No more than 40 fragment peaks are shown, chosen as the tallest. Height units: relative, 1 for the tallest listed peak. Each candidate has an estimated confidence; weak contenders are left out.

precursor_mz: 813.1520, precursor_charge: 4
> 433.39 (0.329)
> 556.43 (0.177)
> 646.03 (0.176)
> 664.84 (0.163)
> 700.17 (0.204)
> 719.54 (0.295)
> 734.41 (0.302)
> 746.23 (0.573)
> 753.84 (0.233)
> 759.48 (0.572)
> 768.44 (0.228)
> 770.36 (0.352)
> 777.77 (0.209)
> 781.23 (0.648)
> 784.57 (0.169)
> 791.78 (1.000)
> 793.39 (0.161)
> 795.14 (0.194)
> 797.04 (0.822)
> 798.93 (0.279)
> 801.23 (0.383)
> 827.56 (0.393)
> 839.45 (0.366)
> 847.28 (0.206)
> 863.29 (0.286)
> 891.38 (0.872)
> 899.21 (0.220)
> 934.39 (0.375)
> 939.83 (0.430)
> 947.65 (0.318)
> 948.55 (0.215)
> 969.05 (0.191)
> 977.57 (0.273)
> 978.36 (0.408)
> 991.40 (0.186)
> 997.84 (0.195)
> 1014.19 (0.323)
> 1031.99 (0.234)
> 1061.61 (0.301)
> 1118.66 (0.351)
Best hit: (+229.16)-YM(+15.99)M(+15.99)IVDPAISSSGPAGSYRPYDEGLRR, 90%
Modified residues: a TMT 6/10/11-plex tag on the N-terminus, oxidation on M2 and oxidation on M3
Mass error: -0.3 ppm
Matched intensity: 27%
Bond coverage: 6 of 26
Protein's organism: Homo sapiens
Observed mass: 3248.579 Da
Explained peaks:
| m/z | ion |
|---|---|
| 891.38 | b15++ or y16++ |
| 746.23 | y21+++ |
| 978.36 | y18++ |
| 934.39 | y17++ |
| 770.36 | y13++ |
| 1118.66 | y21++ |
| 847.28 | y15++ or b14-H2O++ |
| 969.05 | y18-H2O++ |
| 556.43 | b7++ |
| 784.57 | y22+++ |

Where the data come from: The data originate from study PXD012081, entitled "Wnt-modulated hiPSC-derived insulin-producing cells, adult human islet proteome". Taxonomy: Homo sapiens. The sample: run type: fraction series; material: hiPSC-derived pancreatic endocrine cells and adult pancreatic islets (mixed in TMT pool); extract: basic pH reversed-phase peptide fraction. The digesting enzyme was trypsin. MS instrument: Orbitrap Fusion | fragmentation: CID. Fragments were measured at unit resolution, so match them within 0.5 m/z.